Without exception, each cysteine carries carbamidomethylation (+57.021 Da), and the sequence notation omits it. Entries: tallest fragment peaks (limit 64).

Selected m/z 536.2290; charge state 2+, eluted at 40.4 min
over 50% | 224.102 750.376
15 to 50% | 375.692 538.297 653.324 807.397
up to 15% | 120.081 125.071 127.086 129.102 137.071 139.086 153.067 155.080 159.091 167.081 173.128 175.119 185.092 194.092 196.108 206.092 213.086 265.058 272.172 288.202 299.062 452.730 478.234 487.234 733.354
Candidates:
1) S(+79.97)PGPDYSLR | firm
Modified residues: phosphorylation on S1 | Formula: C43H67N12O18P | Theoretical neutral mass: 1070.4434 Da | Error: +0.1 ppm | Explained intensity: 88% | Bond coverage: 7 of 8 | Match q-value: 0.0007 | Source protein: Zinc finger protein Gfi-1 (GFI1, Q99684) | Protein positions: 20-28 | Organism: Homo sapiens | Observed mass: 1070.443 Da
Interpreted peaks: y1+ at 175.12; y2+ at 288.20; y4+ at 538.30; y5+ at 653.32; y6+ at 750.38; y6++ at 375.69; y7+ at 807.40; y8++ at 452.73; b2+ at 265.06; y6-NH3+ at 733.35; b2-H3PO4+ at 167.08; b3-H3PO4+ at 224.10; internal PG-CO at 127.09; internal PG at 155.08; internal PD-CO at 185.09; internal PD at 213.09

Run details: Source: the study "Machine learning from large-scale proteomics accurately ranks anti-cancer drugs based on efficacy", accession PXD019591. Species sampled: Homo sapiens. Urea lysis, trypsin digestion, Oasis HLB desalting, TiO2 phosphopeptide enrichment; LC-MS/MS on Dionex UltiMate 3000 with Q Exactive Plus, 60 min gradient, data-dependent HCD acquisition. The sample was digested using trypsin. MS instrument: Q Exactive Plus.